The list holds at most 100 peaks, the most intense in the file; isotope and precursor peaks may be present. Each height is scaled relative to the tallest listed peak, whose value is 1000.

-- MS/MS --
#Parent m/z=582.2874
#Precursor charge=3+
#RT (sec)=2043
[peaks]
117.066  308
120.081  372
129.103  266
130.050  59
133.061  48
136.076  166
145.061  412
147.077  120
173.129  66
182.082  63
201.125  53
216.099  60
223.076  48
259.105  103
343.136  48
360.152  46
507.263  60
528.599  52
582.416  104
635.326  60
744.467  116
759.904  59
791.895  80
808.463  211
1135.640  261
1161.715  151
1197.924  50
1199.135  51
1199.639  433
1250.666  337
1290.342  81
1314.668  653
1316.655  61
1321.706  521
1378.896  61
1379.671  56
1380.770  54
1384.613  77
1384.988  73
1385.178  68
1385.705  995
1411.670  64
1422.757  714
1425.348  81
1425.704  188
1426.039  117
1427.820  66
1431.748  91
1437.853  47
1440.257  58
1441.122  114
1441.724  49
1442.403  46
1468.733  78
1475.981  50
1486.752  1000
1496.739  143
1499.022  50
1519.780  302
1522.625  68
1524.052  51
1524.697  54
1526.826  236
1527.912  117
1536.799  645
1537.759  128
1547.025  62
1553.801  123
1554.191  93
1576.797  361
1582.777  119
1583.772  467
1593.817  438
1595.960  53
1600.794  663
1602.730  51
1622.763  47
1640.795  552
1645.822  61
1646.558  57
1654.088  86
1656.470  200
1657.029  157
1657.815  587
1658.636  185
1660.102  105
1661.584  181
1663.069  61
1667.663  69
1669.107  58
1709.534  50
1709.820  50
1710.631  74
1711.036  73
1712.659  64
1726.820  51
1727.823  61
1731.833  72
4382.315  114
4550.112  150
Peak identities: 1486.75 y12, 1385.71 y11, 1422.76 y12-64, 1600.79 y13, 1314.67 y10, 1536.80 y13-64, 1657.82 y14, 1640.80 y14-17, 1321.71 y11-64, 1583.77 y13-17, 1593.82 y14-64, 1199.64 y9, 145.06 b2, 120.08 immonium F, 1250.67 y10-64, 117.07 a2, 1135.64 y9-64, 808.46 y6, 136.08 immonium Y, 1582.78 y13-18, 744.47 y6-64, 259.11 b3, 791.90 y13-18(2+), 1468.73 y12-18, 216.10 int. NT, 360.15 b4
Interpretation: SGNTADLYDRRIM(+15.99)AF-(-0.98) [98%]
Modifications: oxidation on M13 and amidation on the C-terminus
Explained intensity: 60%
Backbone bonds with an ion: 7 of 14
Taxon: Caenorhabditis elegans
Measured neutral mass: 1743.840 Da

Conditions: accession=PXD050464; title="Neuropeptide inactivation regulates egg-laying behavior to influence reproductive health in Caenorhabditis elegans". Source organism: Caenorhabditis elegans. Experimental condition: material: whole worms (adult hermaphrodites); time: day 2 adult; extract: acidified methanol, hexane delipidated, size-exclusion >700 Da, C18 desalted (endogenous peptides). Protease digestion: not performed. Acquisition was done on Q Exactive.